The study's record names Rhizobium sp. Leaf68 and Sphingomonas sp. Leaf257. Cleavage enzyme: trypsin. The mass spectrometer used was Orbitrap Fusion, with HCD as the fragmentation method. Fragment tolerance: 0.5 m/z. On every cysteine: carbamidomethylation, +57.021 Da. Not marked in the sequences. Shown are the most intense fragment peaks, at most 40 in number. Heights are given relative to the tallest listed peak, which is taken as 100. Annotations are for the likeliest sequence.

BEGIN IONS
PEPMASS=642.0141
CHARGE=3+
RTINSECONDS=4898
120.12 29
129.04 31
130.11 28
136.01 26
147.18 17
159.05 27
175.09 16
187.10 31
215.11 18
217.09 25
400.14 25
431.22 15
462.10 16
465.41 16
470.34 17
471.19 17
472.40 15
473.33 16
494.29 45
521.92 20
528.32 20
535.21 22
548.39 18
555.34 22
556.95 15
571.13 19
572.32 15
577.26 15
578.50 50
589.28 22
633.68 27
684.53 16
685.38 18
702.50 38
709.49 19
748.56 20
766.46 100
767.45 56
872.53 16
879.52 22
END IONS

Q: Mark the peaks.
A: y1-H2O 129.04, y1 147.18, b1 175.09, b4-NH3 471.19, y4 494.29, y10++ 555.34, b5 589.28, b6-NH3 685.38, b6 702.50, y6 709.49, y7 766.46, y7 M+1 767.45, y8 879.52

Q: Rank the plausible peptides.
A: (carb)-MKANTILETIGNTPHIK [0.90]